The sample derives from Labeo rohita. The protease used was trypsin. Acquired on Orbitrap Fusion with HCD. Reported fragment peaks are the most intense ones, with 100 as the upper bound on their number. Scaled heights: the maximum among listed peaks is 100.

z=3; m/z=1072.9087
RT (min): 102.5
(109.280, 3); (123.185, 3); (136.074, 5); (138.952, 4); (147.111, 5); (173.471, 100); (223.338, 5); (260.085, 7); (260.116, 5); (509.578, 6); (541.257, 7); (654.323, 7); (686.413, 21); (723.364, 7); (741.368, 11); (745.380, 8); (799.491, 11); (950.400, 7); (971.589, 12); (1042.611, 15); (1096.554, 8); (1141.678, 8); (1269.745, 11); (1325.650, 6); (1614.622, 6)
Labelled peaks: [(147.111, "y1 +K"), (686.413, "y7"), (799.491, "y8 +L"), (971.589, "y10 +TA"), (1042.611, "y11 +A"), (1141.678, "y12 +V"), (1269.745, "y14 +GA"), (260.085, "b3 +SGD"), (541.257, "b6 +API"), (741.368, "b8 +TV"), (1096.554, "b11 +NQL"), (1325.650, "b14 +GTA"), (723.364, "b8-H2O"), (136.074, "imm. Y")]
Candidate peptides: {"SGDAPITVNQLGTAYVSATTGAVATALGLNALAK": "very likely"}
Modified residues: none
Chemical formula: C140H234N38O48
Theoretical neutral mass: 3215.7038 Da
Precursor mass error: +0.2 ppm
Share of listed intensity explained: 47%
Bonds covered: 12 of 33
Order not shown by the fragments: S1-D3, A4-I6, T7-V8, N9-L11, G12-A14, Y15-T20, G21-A22, T25-A26, G28-A33